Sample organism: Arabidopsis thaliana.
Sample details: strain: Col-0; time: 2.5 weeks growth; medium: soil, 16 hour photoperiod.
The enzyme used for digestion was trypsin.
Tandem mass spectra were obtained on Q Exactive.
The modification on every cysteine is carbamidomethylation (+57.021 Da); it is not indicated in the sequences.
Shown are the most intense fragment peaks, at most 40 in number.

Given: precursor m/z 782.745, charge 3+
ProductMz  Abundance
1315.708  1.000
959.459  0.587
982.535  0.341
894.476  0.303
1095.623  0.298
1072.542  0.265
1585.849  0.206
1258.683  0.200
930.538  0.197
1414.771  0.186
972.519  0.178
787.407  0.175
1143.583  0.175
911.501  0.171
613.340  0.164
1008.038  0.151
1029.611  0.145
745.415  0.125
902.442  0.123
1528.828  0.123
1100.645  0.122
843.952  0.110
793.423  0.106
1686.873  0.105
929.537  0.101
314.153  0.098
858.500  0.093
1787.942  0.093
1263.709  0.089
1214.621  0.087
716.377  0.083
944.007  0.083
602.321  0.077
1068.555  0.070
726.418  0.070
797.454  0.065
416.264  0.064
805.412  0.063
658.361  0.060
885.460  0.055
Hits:
1. ISMAGVTTGNVGYLANAIHEVTK, high, 99%
PTMs: none; Molecular formula: C102H168N28O33S; Theoretical neutral mass: 2345.2049 Da; Matched intensity: 61%; Bond coverage: 16 of 22; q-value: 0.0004; Neutral mass: 2345.213 Da; Stretches of unproven order: I1-M3, H19-K23
Identified fragments: 1315.708: y12 | 982.535: y9 | 894.476: y17++ | 1095.623: y10 | 1585.849: y15 | 1258.683: y11 | 1414.771: y13 | 972.519: y19++ | 911.501: y8 | 613.340: y5 | 1008.038: y20++ | 1528.828: y14 | 843.952: y16++ | 793.423: y15++ | 1686.873: y16 | 314.153: b3-H2O | 1787.942: y17 | 944.007: y18++ | 726.418: y6 | 797.454: y7 | 658.361: y12++ | 885.460: y17-H2O++
Likely interfering peptide: VQLAETYLSQAALGDANADAIGR, charge 3, m/z 783.07; its peaks: 416.264: y4 | 716.377: y7 | 787.407: y8 | 805.412: b7 | 902.442: y9 | 959.459: y10 | 1072.542: y11 | 1143.583: y12 | 1214.621: y13